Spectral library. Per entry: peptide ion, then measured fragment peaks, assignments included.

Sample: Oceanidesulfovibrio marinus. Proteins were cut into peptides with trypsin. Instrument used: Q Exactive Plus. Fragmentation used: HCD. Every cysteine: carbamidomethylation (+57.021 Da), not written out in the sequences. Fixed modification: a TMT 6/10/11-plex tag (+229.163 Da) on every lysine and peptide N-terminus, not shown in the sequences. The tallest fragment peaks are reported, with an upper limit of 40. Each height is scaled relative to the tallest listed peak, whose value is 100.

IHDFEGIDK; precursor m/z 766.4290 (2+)
110.071	20 immonium H
136.075	4
175.119	16
176.159	7
229.155	9
230.170	32 cleaved tag
248.180	8
315.259	12 a1
338.182	100
343.253	26 b1
376.275	30 y1
452.317	3 a2
454.779	9
468.776	13
480.312	18 b2
491.302	5 y2
498.324	6
518.310	4
553.829	5
595.344	32 b3
595.808	4
597.834	7
628.852	23
645.342	9
661.407	8 y4
687.356	4
731.368	5
733.959	6
736.407	5
757.424	6 p-H2O++
757.911	12 p-NH3++
799.487	8
871.449	4 b5
937.519	26 y6
1052.545	13 y7
1156.582	7 b8
1189.603	7 y8
1194.658	38
1373.724	9
1374.723	14
ID confidence: 0.99